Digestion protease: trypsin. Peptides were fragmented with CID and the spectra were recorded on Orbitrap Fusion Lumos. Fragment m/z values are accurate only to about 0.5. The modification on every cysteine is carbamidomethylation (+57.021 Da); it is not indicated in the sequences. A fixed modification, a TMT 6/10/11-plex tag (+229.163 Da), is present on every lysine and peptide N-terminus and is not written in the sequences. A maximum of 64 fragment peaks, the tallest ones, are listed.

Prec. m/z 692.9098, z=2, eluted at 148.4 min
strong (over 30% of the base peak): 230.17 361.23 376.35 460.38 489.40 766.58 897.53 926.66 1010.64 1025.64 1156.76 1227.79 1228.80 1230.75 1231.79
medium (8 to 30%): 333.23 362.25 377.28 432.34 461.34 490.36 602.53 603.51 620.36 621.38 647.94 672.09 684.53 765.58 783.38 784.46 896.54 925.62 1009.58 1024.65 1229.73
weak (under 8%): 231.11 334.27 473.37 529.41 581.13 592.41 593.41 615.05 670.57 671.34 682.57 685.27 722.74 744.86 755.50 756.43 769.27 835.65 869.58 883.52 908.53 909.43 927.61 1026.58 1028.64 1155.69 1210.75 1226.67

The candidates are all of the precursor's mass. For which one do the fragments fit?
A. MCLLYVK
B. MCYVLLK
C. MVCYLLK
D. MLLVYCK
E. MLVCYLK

Choice C (MVCYLLK). Series b and y, matched ions: 5 for A, 10 for B, 12 for C, 4 for D and 6 for E.

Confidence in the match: secure, 99%
Fragment assignments: 376.35 -> y1 | 361.23 -> b1 | 489.40 -> y2 | 460.38 -> b2 | 896.54 -> b5 | 925.62 -> y5 | 602.53 -> y3 | 1024.65 -> y6 | 620.36 -> b3 | 333.23 -> a1 | 765.58 -> y4 | 783.38 -> b4 | 362.25 -> b1 iso1 | 1009.58 -> b6 | 377.28 -> y1 iso1 | 432.34 -> a2 | 755.50 -> a4 | 908.53 -> y5-NH3 | 592.41 -> a3